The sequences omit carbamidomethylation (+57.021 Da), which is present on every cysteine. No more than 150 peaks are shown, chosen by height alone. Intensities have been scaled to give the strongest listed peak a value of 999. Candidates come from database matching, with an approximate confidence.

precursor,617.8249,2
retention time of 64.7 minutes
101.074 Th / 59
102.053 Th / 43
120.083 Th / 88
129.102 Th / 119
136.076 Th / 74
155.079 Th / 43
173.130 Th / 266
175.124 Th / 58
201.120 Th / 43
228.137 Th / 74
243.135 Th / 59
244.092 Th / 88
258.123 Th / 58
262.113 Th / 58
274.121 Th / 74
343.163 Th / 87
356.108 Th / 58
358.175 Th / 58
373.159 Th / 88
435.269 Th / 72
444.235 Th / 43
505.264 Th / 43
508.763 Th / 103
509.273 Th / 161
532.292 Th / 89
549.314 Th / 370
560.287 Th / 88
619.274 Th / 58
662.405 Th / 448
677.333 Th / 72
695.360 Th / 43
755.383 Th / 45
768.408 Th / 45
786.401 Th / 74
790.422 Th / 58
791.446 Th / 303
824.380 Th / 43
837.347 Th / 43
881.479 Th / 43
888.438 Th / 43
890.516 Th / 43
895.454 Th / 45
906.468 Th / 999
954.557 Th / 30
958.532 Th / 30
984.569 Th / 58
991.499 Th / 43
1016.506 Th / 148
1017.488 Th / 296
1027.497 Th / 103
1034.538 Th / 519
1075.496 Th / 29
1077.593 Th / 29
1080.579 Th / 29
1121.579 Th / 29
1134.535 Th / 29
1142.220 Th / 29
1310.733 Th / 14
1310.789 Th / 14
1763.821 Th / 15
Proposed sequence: TVQGLMENKSK (prob. 0.55) or something else (prob. 0.45)
Interpreted peaks: 906.468 y8; 1034.538 y9; 1017.488 y9-NH3; 173.130 a2; 1016.506 y9-H2O; 129.102 y1-H2O; 508.763 y9-H2O++; 201.120 b2

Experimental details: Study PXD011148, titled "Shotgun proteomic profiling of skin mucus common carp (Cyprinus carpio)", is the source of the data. The analysed material came from Cyprinus carpio. Sample conditions: material: skin mucus; treatment: Ichthyophthirius multifiliis exposure by cohabitation; time: 1 day post-exposure; group: exposed 1 day. Enzyme used for proteolysis: trypsin. The instrument used was TripleTOF 5600.